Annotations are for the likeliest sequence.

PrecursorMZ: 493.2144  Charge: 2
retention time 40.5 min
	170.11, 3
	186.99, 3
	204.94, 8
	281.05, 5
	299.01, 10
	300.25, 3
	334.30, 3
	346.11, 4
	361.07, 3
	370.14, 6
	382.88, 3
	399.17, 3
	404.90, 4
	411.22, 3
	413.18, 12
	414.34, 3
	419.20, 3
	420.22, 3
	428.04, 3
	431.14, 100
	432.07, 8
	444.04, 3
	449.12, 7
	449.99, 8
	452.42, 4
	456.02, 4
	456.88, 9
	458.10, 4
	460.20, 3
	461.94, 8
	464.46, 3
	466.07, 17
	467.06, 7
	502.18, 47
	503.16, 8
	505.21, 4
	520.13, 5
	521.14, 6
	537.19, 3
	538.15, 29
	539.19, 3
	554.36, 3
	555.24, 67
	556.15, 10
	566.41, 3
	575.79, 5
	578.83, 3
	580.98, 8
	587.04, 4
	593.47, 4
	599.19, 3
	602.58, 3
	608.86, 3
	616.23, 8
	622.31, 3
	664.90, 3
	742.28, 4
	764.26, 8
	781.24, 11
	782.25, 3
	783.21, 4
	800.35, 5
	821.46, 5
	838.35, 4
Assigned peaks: 204.94: y2 +GE, 431.14: y4 +PE, 502.18: y5 +A, 616.23: y6 +N, 800.35: y8 +PS, 370.14: b4, 555.24: b6 +NA, 781.24: b8 +PE, 838.35: b9 +G, 186.99: y2-H2O, 413.18: y4-H2O, 599.19: y6-NH3, 466.07: b5-H2O, 537.19: b6-H2O, 538.15: b6-NH3, 764.26: b8-NH3, 414.34: y4-H2O M+1, 432.07: y4 M+1, 503.16: y5 M+1, 539.19: b6-NH3 M+1, 556.15: b6 M+1
Leading candidate: NAPSNAPEGE 99%
Mods: none
Intensity explained: 67%
Bonds covered: 6 of 9
Organism: Schizosaccharomyces pombe
Precursor neutral mass: 984.414 Da
Stretches of unproven order: N1-A2, P3-S4, P7-E8

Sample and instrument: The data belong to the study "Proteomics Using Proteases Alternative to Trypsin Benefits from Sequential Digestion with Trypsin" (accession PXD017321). The origin of the sample is Schizosaccharomyces pombe OY26. Conditions of this sample: strain: oy26; material: whole cell lysate; extract: in-gel digest with GluC. Cleaved with Glu-C. Instrument and fragmentation method: LTQ Orbitrap Elite, CID. Expect fragment mass errors of up to 0.5 m/z.